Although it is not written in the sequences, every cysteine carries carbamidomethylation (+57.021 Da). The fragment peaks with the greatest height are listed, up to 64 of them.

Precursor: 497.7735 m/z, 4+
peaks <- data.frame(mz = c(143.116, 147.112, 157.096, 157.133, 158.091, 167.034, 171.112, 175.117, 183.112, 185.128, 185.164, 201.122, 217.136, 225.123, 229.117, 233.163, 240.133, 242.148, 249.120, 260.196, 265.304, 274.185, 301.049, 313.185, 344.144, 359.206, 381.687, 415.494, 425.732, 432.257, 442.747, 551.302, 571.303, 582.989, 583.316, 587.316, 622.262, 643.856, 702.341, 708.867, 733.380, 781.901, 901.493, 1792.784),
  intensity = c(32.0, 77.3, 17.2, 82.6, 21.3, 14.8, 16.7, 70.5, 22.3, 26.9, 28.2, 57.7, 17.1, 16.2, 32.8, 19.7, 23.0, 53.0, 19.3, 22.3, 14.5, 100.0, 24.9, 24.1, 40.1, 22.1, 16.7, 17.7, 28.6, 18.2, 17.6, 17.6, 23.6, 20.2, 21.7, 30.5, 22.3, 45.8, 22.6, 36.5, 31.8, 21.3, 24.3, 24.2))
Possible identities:
* LQALFEKEQAGVREEIK, 90%
Modified residues: none | Formula: C88H146N24O28 | Calculated mass: 1987.0738 Da | Mass error: -4.5 ppm | Cleavages seen: 7 of 16 | Source protein: Uncharacterized protein (NITMOv2_1108, A0A0K2G9K5) | Protein's organism: Nitrospira moscoviensis | Observed mass: 1987.065 Da | Stretches of unproven order: L1-Q2, F5-E6, K7-Q9, A10-E15
Annotated peaks:
mz,ion
147.11,y1
225.12,b2-NH3
242.15,b2
260.20,y2
313.19,b3
442.75,y8-NH3²⁺
571.30,b10-NH3²⁺
582.99,y15³⁺
643.86,y11²⁺
781.90,y13²⁺
901.49,y8

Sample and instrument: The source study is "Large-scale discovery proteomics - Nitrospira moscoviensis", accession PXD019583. Sample organism: Nitrospira moscoviensis. Sample details: run type: fraction series; strain: M-1; genome: NZ_CP011801.1; material: cells; medium: NOB mineral salts medium with nitrite; setting: membrane bioreactor, steady state; extract: soluble protein fraction, high pH reversed-phase fractionated; fraction: high pH fraction 4. Cleaved with trypsin. Source instrument: Q Exactive.